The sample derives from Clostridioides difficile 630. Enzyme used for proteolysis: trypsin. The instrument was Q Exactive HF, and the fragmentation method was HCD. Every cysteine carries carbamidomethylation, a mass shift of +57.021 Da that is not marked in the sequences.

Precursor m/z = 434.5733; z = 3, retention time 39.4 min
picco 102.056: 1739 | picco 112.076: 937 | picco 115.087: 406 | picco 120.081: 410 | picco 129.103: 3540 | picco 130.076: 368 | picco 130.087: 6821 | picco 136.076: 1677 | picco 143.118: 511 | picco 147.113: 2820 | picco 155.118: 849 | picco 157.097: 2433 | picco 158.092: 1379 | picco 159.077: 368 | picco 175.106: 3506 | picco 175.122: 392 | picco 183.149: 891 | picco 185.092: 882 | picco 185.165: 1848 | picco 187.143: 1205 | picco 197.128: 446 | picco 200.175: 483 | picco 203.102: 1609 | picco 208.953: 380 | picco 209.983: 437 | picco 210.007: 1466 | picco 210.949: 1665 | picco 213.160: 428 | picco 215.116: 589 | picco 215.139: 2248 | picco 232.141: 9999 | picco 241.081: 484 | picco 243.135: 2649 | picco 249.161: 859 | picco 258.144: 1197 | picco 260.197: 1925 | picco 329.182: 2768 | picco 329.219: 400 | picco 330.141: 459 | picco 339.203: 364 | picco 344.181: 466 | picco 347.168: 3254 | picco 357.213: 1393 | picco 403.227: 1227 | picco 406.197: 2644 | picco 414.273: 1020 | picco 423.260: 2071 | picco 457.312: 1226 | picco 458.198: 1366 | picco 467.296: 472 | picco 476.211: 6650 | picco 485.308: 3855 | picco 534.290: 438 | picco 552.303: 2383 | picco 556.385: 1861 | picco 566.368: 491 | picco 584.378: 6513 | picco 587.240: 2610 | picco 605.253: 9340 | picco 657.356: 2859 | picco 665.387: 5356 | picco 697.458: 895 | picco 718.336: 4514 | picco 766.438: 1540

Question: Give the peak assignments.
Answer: {"102.06": "immonium E", "158.09": "y(1)-NH3", "185.17": "internal VL-CO", "200.18": "a(2)", "213.16": "internal VL", "215.12": "y(2)-NH3", "215.14": "internal LE-CO", "232.14": "y(2)", "243.14": "internal LE", "258.14": "internal SVA", "330.14": "y(3)-NH3", "347.17": "y(3)", "357.21": "internal VSVA", "414.27": "b(4)", "457.31": "a(5)", "458.20": "y(4)-H2O", "467.30": "b(5)-H2O", "476.21": "y(4)", "485.31": "b(5)", "556.39": "a(6)", "566.37": "b(6)-H2O", "584.38": "b(6)", "587.24": "y(5)-H2O", "605.25": "y(5)", "697.46": "b(7)", "718.34": "y(6)"}

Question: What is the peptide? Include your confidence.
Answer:
  KVSVAVLEEN(+0.98)GR [near certain]

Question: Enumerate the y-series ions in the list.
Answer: y2, y3, y4, y5 and y6.

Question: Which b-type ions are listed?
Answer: b4, b5, b6 and b7.

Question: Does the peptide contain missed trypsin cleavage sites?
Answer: The chain stayed uncut after K1, which makes 1.

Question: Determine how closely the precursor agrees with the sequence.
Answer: m/z (calc) = 434.5735; error = -0.5 ppm.